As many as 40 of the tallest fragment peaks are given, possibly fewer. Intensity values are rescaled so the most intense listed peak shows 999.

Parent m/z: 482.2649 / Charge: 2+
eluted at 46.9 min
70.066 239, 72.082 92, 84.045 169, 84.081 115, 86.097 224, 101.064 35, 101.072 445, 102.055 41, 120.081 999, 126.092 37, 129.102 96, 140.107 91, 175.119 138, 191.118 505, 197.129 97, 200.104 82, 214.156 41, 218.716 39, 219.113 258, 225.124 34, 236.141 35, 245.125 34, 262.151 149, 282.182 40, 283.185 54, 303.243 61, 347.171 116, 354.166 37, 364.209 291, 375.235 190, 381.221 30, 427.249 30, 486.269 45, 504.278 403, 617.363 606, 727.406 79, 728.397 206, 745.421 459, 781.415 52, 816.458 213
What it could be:
1) FAQLELSR, firm, 99%
PTMs: none
Monoisotopic mass: 962.5185 Da
Mass error: -3.4 ppm
Bonds covered: 7 of 7
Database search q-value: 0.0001
Protein: Protein arginine N-methyltransferase 6 (PRMT6, Q96LA8)
Residues: 253-260
Observed mass: 962.515 Da
Fragment annotation:
70.066 239 "?", 72.082 92 "?", 84.045 169 "imm. E-H2O", 84.081 115 "?", 86.097 224 "imm. L/I", 101.064 35 "?", 101.072 445 "imm. Q", 102.055 41 "imm. E", 120.081 999 "imm. F", 126.092 37 "?", 129.102 96 "?", 140.107 91 "?", 175.119 138 "y1", 191.118 505 "a2", 197.129 97 "?", 200.104 82 "internal AQ", 214.156 41 "?", 218.716 39 "?", 219.113 258 "b2", 225.124 34 "?", 236.141 35 "?", 245.125 34 "y2-NH3", 262.151 149 "y2", 282.182 40 "?", 283.185 54 "?", 303.243 61 "?", 347.171 116 "b3", 354.166 37 "?", 364.209 291 "y6-H2O(2+)", 375.235 190 "y3", 381.221 30 "?", 427.249 30 "?", 486.269 45 "y4-H2O", 504.278 403 "y4", 617.363 606 "y5", 727.406 79 "y6-H2O", 728.397 206 "y6-NH3", 745.421 459 "y6", 781.415 52 "?", 816.458 213 "y7"

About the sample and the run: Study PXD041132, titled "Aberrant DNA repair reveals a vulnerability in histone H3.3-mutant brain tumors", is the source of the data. Species sampled: Homo sapiens. Proteolysis: trypsin. Mass spectrometer Q Exactive HF, fragmentation HCD.